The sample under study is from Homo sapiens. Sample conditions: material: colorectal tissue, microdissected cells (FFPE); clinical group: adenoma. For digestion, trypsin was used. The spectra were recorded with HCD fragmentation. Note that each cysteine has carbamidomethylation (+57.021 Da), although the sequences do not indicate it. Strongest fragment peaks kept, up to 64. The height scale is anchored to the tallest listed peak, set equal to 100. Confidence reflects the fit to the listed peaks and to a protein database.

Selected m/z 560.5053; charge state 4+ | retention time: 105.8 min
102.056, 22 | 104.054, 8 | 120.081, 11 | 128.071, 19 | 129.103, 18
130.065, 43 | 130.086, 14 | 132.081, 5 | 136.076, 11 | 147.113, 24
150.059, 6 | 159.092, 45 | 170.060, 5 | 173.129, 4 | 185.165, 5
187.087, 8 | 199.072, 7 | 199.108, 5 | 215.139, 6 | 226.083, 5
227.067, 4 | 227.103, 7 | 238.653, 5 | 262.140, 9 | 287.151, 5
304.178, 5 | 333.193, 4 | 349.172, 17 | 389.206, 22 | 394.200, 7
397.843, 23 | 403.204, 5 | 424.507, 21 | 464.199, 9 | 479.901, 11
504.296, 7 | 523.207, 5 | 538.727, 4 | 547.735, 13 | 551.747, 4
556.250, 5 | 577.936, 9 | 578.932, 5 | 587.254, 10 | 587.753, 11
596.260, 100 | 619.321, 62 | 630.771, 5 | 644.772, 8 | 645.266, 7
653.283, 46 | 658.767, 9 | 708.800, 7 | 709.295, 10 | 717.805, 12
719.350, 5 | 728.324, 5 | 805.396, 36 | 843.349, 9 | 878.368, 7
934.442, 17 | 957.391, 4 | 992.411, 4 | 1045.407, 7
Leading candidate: FRSLDWENPTEREDDSDK
Posterior probability: 99%
Mass error: +4.3 ppm
Matched intensity: 67%
Taxon: Homo sapiens
Order not shown by the fragments: F1-R2, S3-L4, T10-D14
Explained peaks:
- 596.260: y_10^2
- 619.321: b_5
- 653.283: y_11^2
- 159.092: immonium W
- 805.396: b_6
- 147.113: y_1
- 397.843: y_10^3
- 102.056: immonium E
- 129.103: y_1-H2O
- 349.172: y_3
- 934.442: b_7
- 130.086: y_1-NH3
- 547.735: y_9^2
- 717.805: y_12^2
- 587.753: y_10-NH3^2
- 120.081: immonium F
- 587.254: y_10-H2O^2
- 709.295: y_12-NH3^2
- 262.140: y_2
- 464.199: y_4
- 644.772: y_11-NH3^2
- 504.296: b_4
- 708.800: y_12-H2O^2
- 394.200: b_6-H2O^2
- 403.204: b_6^2
- 287.151: b_2-NH3
- 728.324: internal-PTERED
- 199.108: internal-PT
- 556.250: precursor-NH3^4
- 304.178: b_2
- 538.727: y_9-H2O^2